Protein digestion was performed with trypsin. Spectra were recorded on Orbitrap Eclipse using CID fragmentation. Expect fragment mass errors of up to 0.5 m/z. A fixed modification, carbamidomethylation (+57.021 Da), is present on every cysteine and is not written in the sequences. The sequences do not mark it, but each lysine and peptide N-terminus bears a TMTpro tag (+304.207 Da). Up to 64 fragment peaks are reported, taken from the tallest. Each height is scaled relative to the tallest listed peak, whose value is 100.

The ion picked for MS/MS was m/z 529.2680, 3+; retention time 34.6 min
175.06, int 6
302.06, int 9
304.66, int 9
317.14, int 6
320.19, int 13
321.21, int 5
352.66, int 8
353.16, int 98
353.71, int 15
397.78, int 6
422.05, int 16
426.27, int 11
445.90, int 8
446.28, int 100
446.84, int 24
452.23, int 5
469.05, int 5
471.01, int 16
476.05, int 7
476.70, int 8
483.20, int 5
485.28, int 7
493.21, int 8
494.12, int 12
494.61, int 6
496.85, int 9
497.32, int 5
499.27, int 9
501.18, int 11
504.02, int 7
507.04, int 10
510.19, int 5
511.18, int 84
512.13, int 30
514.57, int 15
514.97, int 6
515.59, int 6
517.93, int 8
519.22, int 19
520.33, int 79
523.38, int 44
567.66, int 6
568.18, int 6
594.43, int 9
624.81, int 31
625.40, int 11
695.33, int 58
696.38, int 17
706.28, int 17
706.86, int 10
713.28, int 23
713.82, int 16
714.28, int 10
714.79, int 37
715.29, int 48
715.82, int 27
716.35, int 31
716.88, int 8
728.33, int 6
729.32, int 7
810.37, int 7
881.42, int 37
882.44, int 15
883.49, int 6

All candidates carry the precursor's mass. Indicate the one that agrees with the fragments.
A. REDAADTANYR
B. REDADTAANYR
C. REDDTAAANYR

The answer is B. Totals of matched b and y ions: 9 for A, 13 for B and 10 for C.

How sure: firm
Peak labels: {"175.06": "y(1)", "320.19": "y(2)-H2O", "353.16": "b(3)++", "446.28": "b(5)++", "452.23": "y(3)", "496.85": "b(6)++", "594.43": "y(5)", "624.81": "b(9)++", "695.33": "y(6)", "696.38": "y(6) 13C", "706.28": "b(10)++", "810.37": "y(7)", "881.42": "y(8)", "882.44": "y(8) 13C"}